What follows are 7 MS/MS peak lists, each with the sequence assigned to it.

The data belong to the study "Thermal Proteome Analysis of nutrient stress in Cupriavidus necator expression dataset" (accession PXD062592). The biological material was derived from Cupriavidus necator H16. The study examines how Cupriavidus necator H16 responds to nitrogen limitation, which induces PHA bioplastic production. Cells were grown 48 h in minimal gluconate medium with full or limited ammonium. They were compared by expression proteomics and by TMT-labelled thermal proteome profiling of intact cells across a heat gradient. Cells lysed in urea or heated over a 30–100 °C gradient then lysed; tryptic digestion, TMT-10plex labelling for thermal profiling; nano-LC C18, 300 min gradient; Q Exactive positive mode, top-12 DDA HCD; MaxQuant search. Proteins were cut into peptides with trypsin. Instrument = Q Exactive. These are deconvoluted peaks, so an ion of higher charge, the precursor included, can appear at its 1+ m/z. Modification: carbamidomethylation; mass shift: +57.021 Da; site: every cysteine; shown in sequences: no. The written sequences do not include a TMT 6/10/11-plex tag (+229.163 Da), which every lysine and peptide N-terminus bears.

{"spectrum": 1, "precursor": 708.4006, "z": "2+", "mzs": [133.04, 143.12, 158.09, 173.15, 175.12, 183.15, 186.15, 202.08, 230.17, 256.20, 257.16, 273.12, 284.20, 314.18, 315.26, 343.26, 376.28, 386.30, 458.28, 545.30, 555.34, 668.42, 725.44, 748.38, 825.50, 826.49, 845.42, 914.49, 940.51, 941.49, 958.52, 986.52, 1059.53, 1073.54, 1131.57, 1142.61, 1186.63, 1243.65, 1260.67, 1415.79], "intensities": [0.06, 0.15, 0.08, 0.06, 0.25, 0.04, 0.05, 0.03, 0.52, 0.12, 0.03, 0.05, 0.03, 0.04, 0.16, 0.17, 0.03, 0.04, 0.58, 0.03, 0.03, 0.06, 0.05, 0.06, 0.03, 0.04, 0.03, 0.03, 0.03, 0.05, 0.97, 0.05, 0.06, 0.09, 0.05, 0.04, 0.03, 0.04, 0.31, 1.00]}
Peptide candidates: {"IDPIGTCVGVR": "near certain"}
Annotation:
ion	m/z
prec	1415.79
y9	958.52
b2	458.28
cleaved tag	230.17
y1	175.12
b1	343.26
a1	315.26
y10	1073.54
y1-NH3	158.09
b4	668.42
y7	748.38
immonium C(cam)	133.04
b5	725.44
b7	986.52
y9-NH3	941.49
b9	1142.61
y3-NH3	314.18
b6	826.49
y9-H2O	940.51
b3	555.34
y2-NH3	257.16

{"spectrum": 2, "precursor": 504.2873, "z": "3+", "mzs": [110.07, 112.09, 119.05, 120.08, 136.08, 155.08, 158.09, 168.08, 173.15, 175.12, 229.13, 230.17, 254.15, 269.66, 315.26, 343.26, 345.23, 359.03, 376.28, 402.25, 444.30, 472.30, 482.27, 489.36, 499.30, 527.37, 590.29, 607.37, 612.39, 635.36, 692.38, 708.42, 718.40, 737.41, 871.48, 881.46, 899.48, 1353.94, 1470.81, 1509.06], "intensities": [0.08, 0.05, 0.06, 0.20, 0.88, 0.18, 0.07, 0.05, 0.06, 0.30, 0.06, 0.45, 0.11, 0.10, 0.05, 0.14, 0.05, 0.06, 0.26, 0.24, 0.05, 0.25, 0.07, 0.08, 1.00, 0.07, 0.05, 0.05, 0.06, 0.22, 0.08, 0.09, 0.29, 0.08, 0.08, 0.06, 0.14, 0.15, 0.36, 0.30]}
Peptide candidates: {"LEYTYLPGVAR": "near certain"}
Annotation:
ion	m/z
y5	499.30
immonium Y	136.08
cleaved tag	230.17
y1	175.12
b4-H2O	718.40
b2	472.30
y4	402.25
b3	635.36
internal PG	155.08
b5	899.48
b1	343.26
internal PGV	254.15
a5	871.48
y5-NH3	482.27
y1-NH3	158.09
b5-H2O	881.46
y2-NH3	229.13
y6	612.39
a3	607.37
immonium R-NH3	112.09
a2	444.30
a1	315.26
y3	345.23

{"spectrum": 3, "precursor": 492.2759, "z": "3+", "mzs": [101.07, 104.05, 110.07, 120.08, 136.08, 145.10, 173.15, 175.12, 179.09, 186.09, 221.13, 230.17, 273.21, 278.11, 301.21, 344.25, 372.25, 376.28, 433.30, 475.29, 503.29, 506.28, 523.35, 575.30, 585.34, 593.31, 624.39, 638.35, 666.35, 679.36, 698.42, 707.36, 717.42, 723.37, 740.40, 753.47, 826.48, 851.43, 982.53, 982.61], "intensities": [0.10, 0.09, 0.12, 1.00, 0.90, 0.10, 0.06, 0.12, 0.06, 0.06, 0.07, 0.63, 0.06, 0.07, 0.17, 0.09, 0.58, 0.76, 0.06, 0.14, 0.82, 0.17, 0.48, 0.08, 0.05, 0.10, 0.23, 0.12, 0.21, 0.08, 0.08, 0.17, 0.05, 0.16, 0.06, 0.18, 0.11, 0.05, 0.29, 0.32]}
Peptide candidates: {"AAMYGQTFK": "near certain"}
Annotation:
ion	m/z
immonium F	120.08
immonium Y	136.08
b3	503.29
y1	376.28
cleaved tag	230.17
b2	372.25
y2	523.35
y3	624.39
b4	666.35
b1	301.21
b5	723.37
a3	475.29
a4	638.35
immonium Q	101.07
a2	344.25
immonium M	104.05
a1	273.21
internal GQ	186.09
b6	851.43

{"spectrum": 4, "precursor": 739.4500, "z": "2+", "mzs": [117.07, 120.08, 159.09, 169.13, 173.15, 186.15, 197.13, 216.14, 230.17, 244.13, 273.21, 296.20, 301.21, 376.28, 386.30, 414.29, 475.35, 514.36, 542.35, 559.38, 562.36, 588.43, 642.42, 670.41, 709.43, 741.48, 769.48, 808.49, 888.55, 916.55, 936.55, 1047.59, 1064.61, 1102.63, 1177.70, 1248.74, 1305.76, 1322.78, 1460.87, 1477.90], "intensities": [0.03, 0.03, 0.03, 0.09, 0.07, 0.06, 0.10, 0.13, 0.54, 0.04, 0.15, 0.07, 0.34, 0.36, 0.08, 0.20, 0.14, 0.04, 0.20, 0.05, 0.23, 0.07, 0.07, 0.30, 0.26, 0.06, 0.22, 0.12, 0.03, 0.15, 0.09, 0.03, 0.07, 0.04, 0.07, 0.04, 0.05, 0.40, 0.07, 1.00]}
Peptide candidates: {"ALQQVFWK": "near certain"}
Annotation:
ion	m/z
prec	1477.90
cleaved tag	230.17
y1	376.28
b1	301.21
b4	670.41
y3	709.43
y2	562.36
b5	769.48
b3	542.35
b2	414.29
b6	916.55
a1	273.21
y4	808.49
y5	936.55
a2	386.30
y6	1064.61
a4	642.42
y7	1177.70
a5	741.48
b7	1102.63
a3	514.36
a6	888.55
y6-NH3	1047.59
immonium W	159.09
immonium F	120.08

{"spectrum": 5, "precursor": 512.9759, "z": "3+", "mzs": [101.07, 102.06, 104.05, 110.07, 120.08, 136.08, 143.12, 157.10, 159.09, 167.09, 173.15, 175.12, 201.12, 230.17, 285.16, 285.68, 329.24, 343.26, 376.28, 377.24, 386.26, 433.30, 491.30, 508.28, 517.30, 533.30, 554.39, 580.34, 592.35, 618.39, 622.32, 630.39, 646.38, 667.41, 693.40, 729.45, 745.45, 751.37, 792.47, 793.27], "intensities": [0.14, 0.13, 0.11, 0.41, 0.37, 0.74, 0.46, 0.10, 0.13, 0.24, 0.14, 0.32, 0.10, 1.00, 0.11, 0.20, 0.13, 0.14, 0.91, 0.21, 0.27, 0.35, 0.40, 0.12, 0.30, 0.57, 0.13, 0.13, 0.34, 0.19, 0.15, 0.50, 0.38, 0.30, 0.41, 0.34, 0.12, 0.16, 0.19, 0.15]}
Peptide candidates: {"VGM(ox)IVVTTDK": "near certain"}
Annotation:
ion	m/z
cleaved tag	230.17
y1	376.28
b3	533.30
y4	693.40
y2	491.30
b4	646.38
y3	592.35
b2	386.26
y5	792.47
a4	618.39
b1	329.24
b5	745.45
immonium M	104.05

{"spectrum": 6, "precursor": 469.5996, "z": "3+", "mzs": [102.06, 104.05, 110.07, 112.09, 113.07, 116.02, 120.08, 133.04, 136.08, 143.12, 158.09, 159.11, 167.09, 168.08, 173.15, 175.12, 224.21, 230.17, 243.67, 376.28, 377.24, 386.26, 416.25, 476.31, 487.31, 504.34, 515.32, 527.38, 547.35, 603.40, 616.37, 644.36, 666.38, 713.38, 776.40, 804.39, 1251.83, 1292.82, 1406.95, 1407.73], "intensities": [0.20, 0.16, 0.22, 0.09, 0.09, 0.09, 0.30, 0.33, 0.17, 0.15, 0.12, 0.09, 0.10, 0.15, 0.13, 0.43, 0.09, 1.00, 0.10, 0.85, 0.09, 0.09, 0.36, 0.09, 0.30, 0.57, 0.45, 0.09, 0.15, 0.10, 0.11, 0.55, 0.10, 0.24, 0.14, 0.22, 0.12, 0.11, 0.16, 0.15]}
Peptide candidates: {"WVECVQK": "near certain"}
Annotation:
ion	m/z
cleaved tag	230.17
y1	376.28
y2	504.34
b3	644.36
b2	515.32
b1	416.25
immonium C(cam)	133.04
y2-NH3	487.31
b4	804.39
immonium E	102.06
a4	776.40
a3	616.37
y3	603.40

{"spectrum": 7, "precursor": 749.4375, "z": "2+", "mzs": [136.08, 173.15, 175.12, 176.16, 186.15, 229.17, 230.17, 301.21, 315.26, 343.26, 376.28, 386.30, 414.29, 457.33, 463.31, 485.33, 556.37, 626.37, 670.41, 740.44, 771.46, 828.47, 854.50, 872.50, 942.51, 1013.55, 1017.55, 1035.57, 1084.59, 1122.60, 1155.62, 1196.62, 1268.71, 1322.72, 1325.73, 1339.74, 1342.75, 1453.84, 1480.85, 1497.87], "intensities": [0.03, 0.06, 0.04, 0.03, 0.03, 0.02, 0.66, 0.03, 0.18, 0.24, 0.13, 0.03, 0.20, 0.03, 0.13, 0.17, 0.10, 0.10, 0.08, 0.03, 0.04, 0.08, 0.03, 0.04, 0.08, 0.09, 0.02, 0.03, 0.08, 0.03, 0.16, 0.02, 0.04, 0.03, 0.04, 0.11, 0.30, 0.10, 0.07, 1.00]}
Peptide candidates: {"IAAANTTYSK": "near certain"}
Annotation:
ion	m/z
prec	1497.87
cleaved tag	230.17
b1	343.26
b2	414.29
a1	315.26
b3	485.33
y9	1155.62
y2	463.31
y1	376.28
b4	556.37
y3	626.37
y7	1013.55
b5	670.41
y6	942.51
y5	828.47
y8	1084.59
b7	872.50
b6	771.46
immonium Y	136.08
a2	386.30
prec-H2O++	740.44
b7-H2O	854.50
b9	1122.60
b8	1035.57
a3	457.33
b8-H2O	1017.55